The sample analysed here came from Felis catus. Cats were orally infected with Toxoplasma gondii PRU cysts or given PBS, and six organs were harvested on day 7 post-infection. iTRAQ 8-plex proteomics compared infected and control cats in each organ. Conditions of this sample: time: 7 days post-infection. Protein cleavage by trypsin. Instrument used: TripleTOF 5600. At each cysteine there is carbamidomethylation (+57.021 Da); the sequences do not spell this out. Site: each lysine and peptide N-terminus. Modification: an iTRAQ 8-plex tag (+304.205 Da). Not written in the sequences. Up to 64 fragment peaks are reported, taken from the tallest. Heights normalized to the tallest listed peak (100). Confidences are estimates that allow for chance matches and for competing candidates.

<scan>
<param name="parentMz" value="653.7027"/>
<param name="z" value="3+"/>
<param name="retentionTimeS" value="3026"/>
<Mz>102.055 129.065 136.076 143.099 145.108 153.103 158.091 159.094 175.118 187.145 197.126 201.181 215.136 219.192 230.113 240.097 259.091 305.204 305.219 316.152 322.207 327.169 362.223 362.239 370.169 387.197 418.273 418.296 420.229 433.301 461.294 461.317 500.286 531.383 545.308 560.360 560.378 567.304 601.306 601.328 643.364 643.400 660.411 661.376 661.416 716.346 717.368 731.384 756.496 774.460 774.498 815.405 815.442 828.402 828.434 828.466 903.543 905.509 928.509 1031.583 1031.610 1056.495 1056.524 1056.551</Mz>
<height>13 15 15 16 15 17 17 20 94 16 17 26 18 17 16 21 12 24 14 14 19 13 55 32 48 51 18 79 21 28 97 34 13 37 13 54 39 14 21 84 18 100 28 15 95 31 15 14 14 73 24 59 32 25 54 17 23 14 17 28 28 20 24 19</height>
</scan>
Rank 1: GVVTIEQIVDTLPDR, probability 99%
Modifications: only the fixed ones; Molecular formula: C79[13C]7H147N22[15N]O28; Theoretical neutral mass: 1958.0991 Da; Precursor mass error: -6.5 ppm; Intensity explained: 45%; Bonds covered: 13 of 14; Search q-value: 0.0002; From protein: Arachidonate 5-lipoxygenase (ALOX5, A0ABI7WXA6); Neutral mass: 1958.086 Da; Residues whose order the peaks leave open: P13-D14
Annotated peaks:
102.055	imm(E)
158.091	y1-NH3
175.118	y1
362.239	b1
370.169	y3-NH3
387.197	y3
433.301	a2
461.294	b2
500.286	y4
560.378	b3
601.328	y5
643.400	b4-H2O
661.416	b4
716.346	y6
756.496	b5-H2O
774.498	b5
815.442	y7
903.543	b6
928.509	y8
1031.610	b7
1056.551	y9